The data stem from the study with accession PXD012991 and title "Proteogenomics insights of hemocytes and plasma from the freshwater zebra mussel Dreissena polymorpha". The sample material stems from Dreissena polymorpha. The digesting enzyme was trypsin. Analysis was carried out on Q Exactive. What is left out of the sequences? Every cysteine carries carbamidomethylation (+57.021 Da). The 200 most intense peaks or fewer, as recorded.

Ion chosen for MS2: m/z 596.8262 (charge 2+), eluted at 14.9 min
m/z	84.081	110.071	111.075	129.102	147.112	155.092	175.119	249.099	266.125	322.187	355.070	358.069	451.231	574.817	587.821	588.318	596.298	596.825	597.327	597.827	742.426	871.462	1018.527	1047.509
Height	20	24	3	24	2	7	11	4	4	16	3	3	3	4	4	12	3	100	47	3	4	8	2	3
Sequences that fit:
1. KTIQRDEFR [strong, 90%]
Elemental formula: C51H85N17O16
Precursor error: +1.5 ppm
Organism: Dreissena polymorpha
Measured neutral mass: 1191.638 Da
Residues the ladder does not order: K1-D6
Peaks accounted for: {"84.081": "immonium K-NH3", "175.119": "y1", "322.187": "y2", "451.231": "y3", "587.821": "p-H2O++", "596.825": "p++", "597.327": "p++ isotope", "597.827": "p++ 2nd isotope", "742.426": "b6", "871.462": "b7", "1018.527": "b8"}